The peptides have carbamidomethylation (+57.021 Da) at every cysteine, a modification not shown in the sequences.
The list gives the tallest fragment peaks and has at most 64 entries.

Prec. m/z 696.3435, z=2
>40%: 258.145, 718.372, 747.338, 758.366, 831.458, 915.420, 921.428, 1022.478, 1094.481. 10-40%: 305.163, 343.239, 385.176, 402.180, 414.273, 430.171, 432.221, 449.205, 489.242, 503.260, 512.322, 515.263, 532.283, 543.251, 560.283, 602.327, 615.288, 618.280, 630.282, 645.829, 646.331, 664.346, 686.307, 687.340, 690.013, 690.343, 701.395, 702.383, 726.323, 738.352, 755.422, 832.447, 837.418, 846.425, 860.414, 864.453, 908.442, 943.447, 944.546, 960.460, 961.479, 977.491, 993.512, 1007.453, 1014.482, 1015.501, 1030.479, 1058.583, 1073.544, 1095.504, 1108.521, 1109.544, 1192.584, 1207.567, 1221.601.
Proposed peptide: IALSM[Oxidation]IEDAEQR, very strong
Mods: oxidation on M5; Molecular formula: C57H98N16O22S; Calculated monoisotopic mass: 1390.6762 Da; Error: -2.7 ppm; Bonds covered: 8 of 11; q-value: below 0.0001; Neutral mass: 1390.672 Da; Order taken from the database: I1-A2, E10-R12
Peak identities:
| m/z | ion |
|---|---|
| 747.34 | y6 |
| 1094.48 | y9 |
| 860.41 | y7 |
| 960.46 | b9 |
| 1007.45 | y8 |
| 1030.48 | y9-CH4SO |
| 943.45 | y8-CH4SO |
| 618.28 | y5 |
| 532.28 | b5 |
| 1207.57 | y10 |
| 432.22 | y3 |
| 503.26 | y4 |
| 687.34 | p-H2O++ |
| 664.35 | p-CH4SO++ |

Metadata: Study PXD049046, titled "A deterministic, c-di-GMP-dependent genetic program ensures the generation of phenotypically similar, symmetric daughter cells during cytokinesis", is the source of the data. Organism: Myxococcus xanthus. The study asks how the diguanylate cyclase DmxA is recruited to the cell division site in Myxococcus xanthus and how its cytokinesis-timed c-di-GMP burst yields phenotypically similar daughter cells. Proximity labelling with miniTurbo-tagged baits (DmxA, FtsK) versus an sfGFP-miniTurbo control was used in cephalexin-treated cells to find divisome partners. Experimental condition: material: cells; treatment: biotin 100 µM and cephalexin 35 µg/ml; time: 4 h; medium: 1% CTT liquid medium; extract: streptavidin enrichment of biotinylated proteins, on-bead tryptic digest. Proteolysis was carried out with trypsin. MS2 spectra: HCD, acquired on Orbitrap Exploris 480.